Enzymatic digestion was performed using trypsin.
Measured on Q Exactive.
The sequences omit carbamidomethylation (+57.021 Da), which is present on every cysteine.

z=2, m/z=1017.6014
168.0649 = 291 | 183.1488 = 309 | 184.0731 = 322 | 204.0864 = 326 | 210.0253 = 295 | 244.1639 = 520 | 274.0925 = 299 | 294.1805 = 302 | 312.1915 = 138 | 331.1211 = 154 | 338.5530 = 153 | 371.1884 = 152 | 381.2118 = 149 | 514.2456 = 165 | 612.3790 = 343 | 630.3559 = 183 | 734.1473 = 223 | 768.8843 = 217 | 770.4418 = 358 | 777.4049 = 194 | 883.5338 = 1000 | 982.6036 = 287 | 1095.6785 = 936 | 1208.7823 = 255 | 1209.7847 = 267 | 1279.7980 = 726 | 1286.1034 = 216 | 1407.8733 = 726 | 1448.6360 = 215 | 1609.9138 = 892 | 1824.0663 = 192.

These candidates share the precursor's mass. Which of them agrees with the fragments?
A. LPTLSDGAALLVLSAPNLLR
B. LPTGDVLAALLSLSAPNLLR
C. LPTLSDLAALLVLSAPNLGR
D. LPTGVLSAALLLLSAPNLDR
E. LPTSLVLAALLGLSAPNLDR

A. How many b and y ions does each candidate match? 11 for A, 5 for B, 5 for C, 2 for D and 2 for E.

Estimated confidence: 99%
Fragment annotation: 612.3790 is y5, 770.4418 is y7, 883.5338 is y8, 982.6036 is y9, 1095.6785 is y10, 1208.7823 is y11, 1279.7980 is y12, 1407.8733 is y14, 1609.9138 is y16, 1824.0663 is y18, 312.1915 is b3, 294.1805 is b3-H2O, 183.1488 is a2, 331.1211 is SDGA internal, 514.2456 is PTLSD internal, 1209.7847 is y11 M+1